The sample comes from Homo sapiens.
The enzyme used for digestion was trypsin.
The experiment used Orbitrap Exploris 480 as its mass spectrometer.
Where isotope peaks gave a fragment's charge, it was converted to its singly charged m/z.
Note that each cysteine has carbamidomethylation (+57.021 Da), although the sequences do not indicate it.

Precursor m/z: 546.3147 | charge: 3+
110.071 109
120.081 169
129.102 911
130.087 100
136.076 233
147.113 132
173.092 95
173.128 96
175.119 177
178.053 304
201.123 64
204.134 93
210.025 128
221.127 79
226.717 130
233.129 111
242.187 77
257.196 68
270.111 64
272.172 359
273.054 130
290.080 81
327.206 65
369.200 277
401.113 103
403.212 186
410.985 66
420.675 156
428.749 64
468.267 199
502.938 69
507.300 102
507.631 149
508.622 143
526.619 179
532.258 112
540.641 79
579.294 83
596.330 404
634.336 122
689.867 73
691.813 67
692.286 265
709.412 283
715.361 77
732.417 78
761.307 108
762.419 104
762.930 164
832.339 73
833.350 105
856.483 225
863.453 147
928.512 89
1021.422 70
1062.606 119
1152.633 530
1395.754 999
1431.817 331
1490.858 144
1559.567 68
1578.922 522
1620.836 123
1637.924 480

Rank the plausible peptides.
IKKDPAQFLQVHGR [99%]

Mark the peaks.
| m/z | ion |
|---|---|
| 110.07 | Imm-H |
| 120.08 | Imm-F |
| 175.12 | y1 |
| 242.19 | b2 |
| 327.21 | b6++ |
| 369.20 | y3 |
| 428.75 | y7++ |
| 468.27 | y4 |
| 508.62 | y13+++ |
| 540.64 | precursor-NH3+++ |
| 579.29 | y5-NH3 |
| 596.33 | y5 |
| 634.34 | y11++ |
| 689.87 | y12-NH3++ |
| 709.41 | y6 |
| 762.42 | y13++ |
| 856.48 | y7 |
| 928.51 | b8 |
| 1152.63 | y10 |
| 1395.75 | y12 |